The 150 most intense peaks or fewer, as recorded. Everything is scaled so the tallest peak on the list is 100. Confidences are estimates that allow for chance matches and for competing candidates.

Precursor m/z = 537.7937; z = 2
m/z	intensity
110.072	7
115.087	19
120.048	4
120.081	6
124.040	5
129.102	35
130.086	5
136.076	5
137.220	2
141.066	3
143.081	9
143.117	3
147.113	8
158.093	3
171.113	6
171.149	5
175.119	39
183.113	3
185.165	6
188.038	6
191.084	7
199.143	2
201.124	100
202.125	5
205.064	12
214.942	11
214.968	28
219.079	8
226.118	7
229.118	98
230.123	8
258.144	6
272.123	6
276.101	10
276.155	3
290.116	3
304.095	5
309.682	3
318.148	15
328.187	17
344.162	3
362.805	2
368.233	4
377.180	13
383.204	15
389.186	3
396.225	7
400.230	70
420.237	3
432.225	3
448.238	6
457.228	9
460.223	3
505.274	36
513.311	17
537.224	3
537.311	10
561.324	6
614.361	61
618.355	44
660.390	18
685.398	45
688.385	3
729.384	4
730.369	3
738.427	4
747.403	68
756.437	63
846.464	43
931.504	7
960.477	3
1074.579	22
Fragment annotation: 201.124 a2, 229.118 b2, 747.403 y6, 618.355 y5, 846.464 y7, 175.119 y1, 505.274 y4, 1074.579 parent, 328.187 b3, 377.180 y3, 457.228 b4, 230.123 b2+i, 202.125 a2+i, 729.384 y6-H2O, 730.369 y6-NH3, 158.093 y1-NH3, 309.682 y5^2
Ranked matches:
#1 DLVELKSDR 0.99
Chemical formula: C45H79N13O17
Monoisotopic mass: 1073.5717 Da
Mass error: +1.1 ppm
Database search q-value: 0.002
Taxon: Brachypodium distachyon
Measured neutral mass: 1073.573 Da
Stretches of unproven order: D1-L2, S7-D8

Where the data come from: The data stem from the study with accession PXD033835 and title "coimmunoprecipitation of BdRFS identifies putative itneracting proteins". In terms of species, the sample is from Brachypodium distachyon. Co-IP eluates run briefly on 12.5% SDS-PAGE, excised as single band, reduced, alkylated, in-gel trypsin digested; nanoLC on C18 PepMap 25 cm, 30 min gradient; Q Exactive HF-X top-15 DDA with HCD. Conditions of this sample: material: leaf; health: healthy; extract: co-immunoprecipitation eluate, in-gel trypsin digest. The protein sample was treated with trypsin for digestion. Multiply charged fragments may be listed at their singly charged m/z, since the data were charge-deconvoluted.